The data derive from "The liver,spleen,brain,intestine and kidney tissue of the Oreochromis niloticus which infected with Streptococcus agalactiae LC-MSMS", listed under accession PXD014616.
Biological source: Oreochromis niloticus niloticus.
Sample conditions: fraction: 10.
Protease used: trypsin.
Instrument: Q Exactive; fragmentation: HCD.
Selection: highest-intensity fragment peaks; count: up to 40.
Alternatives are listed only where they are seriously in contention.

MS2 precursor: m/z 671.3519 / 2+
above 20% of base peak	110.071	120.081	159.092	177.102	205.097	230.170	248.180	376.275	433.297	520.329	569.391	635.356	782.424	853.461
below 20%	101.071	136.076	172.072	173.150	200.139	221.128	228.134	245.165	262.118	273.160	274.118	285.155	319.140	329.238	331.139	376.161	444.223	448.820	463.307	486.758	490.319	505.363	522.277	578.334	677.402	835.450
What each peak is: 376.275 (y1 +K[+229.1629]) | 433.297 (y2 +G) | 520.329 (y3 +S) | 635.356 (y4 +D) | 782.424 (y5 +F) | 853.461 (y6 +A) | 205.097 (b2 +GF) | 262.118 (b3 +G) | 376.161 (b4 +N) | 835.450 (y6-18) | 177.102 (a2) | 172.072 (int GN) | 200.139 (int NI-28) | 228.134 (int NI) | 285.155 (int GNI) | 319.140 (int FGN) | 120.081 (imm F) | 230.170 (tag ion)
Ranking: {"GFGNIAFDSGK[+229.1629]": "confident, 99%"}
Modified residues: a TMT 6/10/11-plex tag on K11
Elemental formula: C58[13C]4H93N14[15N]O18
Calculated monoisotopic mass: 1340.6928 Da
Mass error: -2.6 ppm
Explained intensity: 60%
Species: Oreochromis niloticus
Order not fixed by the main ion series: G1-F2